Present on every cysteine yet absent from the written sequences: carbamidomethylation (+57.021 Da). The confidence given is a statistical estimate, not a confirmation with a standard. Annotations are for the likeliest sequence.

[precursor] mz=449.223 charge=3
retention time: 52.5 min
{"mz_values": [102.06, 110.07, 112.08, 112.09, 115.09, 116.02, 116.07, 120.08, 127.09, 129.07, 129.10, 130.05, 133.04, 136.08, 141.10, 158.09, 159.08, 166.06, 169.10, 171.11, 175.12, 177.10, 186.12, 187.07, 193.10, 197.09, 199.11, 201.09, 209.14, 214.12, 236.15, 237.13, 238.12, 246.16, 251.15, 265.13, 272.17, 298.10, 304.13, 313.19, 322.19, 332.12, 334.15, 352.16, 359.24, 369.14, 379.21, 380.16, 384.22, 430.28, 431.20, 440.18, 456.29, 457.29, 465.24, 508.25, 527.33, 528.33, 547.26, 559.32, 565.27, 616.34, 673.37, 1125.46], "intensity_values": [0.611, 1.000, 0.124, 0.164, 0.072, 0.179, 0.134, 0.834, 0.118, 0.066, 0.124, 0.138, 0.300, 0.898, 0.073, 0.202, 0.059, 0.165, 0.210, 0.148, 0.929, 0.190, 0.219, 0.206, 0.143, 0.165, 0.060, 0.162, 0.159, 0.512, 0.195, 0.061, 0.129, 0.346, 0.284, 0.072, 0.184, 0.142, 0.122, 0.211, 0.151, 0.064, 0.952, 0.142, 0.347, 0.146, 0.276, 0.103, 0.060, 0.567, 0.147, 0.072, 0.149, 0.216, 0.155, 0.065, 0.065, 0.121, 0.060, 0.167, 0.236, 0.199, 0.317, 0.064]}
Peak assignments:
102.06: imm(E)
112.09: imm(R-NH3)
133.04: imm(C(cam))
158.09: y1-NH3
175.12: y1
186.12: a2
197.09: b2-NH3
214.12: b2
246.16: y2
313.19: b3
359.24: y3
384.22: b4
430.28: y4
559.32: y5
616.34: y6
Top candidate: VNVAECGGEALAR
Confidence: secure
Share of listed intensity explained: 33% | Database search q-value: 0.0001 | Neutral mass: 1344.647 Da | Residues whose order the peaks leave open: V1-N2, E5-G7

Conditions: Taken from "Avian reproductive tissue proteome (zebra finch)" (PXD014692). This sample is of Taeniopygia guttata origin. Peptides were generated by digestion with trypsin. Precursors were fragmented using HCD; instrument: Q Exactive.